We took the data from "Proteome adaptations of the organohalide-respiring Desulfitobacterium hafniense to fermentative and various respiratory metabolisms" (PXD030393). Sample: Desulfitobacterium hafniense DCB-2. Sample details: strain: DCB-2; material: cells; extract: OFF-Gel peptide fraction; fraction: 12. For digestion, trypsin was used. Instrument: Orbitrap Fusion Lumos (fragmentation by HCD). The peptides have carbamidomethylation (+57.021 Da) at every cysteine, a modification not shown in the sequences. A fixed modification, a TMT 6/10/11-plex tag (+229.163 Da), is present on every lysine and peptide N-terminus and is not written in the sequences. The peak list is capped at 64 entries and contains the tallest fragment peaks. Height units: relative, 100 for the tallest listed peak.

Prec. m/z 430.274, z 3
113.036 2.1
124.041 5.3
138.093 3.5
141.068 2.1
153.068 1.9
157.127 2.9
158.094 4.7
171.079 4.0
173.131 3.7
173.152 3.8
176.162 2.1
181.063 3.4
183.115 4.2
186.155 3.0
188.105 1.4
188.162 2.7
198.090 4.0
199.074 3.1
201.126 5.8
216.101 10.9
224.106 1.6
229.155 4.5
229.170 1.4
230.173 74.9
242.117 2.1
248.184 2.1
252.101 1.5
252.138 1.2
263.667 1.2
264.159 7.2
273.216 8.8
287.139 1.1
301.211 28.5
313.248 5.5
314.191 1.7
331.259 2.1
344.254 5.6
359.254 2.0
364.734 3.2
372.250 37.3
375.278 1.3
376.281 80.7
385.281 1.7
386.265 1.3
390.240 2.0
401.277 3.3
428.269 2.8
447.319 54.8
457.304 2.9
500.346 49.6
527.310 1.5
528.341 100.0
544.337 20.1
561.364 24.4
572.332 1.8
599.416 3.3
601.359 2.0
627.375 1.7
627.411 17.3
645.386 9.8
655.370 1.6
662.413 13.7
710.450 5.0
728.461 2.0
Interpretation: AAGVVTNAK
Match confidence: high, 99%
Modified residues: only the fixed ones
Intensity explained: 85%
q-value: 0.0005
From protein: Prepilin-type N-terminal cleavage/methylation domain-containing protein (Dhaf_3556, B8FQB3)
Protein positions: 42-50
Species: Desulfitobacterium hafniense
Order not fixed by the main ion series: G3-V4
Assigned peaks: [(528.341, "b4+"), (376.281, "y1+"), (230.173, "whole tag"), (447.319, "y2+"), (500.346, "a4+"), (372.250, "b2+"), (301.211, "b1+"), (561.364, "y3+"), (544.337, "y3-NH3+"), (627.411, "b5+"), (662.413, "y4+"), (216.101, "int TN"), (645.386, "y4-NH3+"), (273.216, "a1+"), (201.126, "int VT"), (344.254, "a2+"), (710.450, "b6-H2O+"), (183.115, "int VT-H2O"), (198.090, "int TN-H2O"), (173.131, "int VT-CO"), (599.416, "a5+"), (401.277, "a3+"), (728.461, "b6+"), (359.254, "y1-NH3+"), (188.105, "int TN-CO"), (287.139, "int TNA")]